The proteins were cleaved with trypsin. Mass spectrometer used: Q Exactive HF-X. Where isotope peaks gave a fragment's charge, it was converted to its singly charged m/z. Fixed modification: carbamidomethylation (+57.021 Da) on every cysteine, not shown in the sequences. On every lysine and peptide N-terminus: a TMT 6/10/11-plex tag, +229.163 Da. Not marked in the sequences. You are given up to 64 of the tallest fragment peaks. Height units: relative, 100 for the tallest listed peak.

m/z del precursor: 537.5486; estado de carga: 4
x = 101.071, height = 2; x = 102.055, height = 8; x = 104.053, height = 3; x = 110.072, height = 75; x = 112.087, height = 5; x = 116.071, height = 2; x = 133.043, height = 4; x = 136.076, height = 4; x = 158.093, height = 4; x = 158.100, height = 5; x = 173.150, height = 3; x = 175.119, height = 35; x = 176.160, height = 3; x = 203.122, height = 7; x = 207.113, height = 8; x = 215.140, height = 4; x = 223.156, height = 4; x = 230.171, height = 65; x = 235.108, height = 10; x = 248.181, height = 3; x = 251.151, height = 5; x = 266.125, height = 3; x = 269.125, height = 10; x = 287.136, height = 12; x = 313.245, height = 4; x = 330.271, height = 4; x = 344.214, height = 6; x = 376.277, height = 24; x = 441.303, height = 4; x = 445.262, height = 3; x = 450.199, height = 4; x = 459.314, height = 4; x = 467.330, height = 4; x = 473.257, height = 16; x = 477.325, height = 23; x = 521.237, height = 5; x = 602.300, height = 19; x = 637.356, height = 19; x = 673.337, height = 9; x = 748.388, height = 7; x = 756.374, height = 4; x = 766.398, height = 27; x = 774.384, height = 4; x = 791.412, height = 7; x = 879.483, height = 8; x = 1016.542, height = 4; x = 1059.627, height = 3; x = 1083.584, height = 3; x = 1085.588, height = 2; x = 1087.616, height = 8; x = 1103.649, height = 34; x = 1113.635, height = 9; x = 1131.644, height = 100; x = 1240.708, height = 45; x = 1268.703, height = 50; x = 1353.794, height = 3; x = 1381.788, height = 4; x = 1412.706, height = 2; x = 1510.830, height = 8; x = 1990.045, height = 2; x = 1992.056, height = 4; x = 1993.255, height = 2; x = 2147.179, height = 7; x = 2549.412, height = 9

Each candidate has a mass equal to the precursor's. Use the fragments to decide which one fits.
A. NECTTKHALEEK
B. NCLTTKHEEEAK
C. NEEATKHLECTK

The answer is C.

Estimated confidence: near certain, 99%
What each peak is:
y1 +K	376.277
y2 +T	477.325
y3 +C	637.356
y4 +E	766.398
y5 +L	879.483
y6 +H	1016.542
b1 +N	344.214
b2 +E	473.257
b3 +E	602.300
b4 +A	673.337
b5 +T	774.384
b6 +K	1131.644
b7 +H	1268.703
b8 +L	1381.788
b9 +E	1510.830
y2-18	459.314
y4-18	748.388
b5-18	756.374
b6-18	1113.635
a2	445.262
a6	1103.649
a7	1240.708
a8	1353.794
parent	2147.179
HL-28 internal	223.156
HL internal	251.151
imm. E	102.055
imm. H	110.072
imm. C(cam)	133.043
cleaved tag	230.171